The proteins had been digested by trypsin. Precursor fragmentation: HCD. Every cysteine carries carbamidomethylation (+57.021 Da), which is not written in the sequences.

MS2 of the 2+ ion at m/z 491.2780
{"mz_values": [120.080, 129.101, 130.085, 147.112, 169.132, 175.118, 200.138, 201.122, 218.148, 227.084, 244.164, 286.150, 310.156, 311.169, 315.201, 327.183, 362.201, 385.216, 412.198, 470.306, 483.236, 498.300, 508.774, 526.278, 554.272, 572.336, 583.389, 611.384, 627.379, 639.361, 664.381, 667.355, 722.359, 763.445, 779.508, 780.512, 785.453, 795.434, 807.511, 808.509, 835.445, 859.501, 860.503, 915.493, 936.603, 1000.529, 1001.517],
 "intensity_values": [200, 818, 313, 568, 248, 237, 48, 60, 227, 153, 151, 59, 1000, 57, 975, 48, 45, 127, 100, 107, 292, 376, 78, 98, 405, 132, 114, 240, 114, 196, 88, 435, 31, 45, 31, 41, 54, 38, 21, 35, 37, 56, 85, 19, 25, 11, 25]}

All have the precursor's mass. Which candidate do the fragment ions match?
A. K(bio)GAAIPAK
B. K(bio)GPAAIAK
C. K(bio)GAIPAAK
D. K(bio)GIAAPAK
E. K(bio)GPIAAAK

A: K(bio)GAAIPAK. b and y ions with a match: 9 for A, 5 for B, 6 for C, 7 for D and 5 for E.

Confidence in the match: 90%
What each peak is: 147.112: y1 | 218.148: y2 | 315.201: y3 | 627.379: y7 | 412.198: b2 | 483.236: b3 | 554.272: b4 | 667.355: b5 | 835.445: b7 | 129.101: y1-H2O | 130.085: y1-NH3 | 200.138: y2-H2O | 201.122: y2-NH3 | 327.183: a1 | 526.278: a4 | 639.361: a5